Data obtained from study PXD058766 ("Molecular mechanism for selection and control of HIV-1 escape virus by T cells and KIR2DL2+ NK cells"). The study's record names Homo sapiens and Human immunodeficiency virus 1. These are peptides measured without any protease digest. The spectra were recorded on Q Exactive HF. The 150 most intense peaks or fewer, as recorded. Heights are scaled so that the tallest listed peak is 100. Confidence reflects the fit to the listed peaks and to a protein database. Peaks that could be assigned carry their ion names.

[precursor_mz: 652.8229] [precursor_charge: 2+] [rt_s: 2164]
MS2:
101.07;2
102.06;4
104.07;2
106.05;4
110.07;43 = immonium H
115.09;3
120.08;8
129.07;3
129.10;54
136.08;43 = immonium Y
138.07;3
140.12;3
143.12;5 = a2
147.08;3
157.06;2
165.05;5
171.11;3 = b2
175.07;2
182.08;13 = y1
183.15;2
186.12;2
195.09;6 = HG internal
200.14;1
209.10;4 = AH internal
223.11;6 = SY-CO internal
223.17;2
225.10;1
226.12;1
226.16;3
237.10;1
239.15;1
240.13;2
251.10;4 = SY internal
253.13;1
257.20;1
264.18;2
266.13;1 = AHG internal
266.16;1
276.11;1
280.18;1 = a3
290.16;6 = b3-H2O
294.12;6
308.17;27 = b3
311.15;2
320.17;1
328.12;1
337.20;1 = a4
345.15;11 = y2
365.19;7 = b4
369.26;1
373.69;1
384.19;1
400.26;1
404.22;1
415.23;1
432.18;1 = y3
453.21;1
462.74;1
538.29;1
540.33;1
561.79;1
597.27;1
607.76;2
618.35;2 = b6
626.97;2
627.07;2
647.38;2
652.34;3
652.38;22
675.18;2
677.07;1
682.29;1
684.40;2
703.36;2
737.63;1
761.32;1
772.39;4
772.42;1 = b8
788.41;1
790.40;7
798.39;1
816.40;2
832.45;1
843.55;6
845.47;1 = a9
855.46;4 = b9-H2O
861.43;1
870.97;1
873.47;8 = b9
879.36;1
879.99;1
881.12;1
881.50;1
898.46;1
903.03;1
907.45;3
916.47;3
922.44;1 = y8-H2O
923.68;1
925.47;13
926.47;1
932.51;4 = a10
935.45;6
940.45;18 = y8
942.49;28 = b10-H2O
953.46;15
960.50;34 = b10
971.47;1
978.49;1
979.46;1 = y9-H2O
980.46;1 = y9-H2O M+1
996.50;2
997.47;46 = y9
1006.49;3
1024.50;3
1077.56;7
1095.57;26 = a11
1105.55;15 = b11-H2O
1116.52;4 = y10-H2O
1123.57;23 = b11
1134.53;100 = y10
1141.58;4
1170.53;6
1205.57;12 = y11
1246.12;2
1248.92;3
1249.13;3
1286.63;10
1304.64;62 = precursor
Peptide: VAHGPRGPTSYY
Conf.: 99%
Close rivals: none
Precursor mass error: +0.2 ppm; Intensity explained: 66%; Cleavages seen: 9 of 11; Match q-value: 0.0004; From protein: Large ribosomal subunit protein uL4m (MRPL4, Q9BYD3); Location: 151-162; Protein's organism: Homo sapiens; Precursor neutral mass: 1303.631 Da; Residues whose order the peaks leave open: P5-R6, G7-P8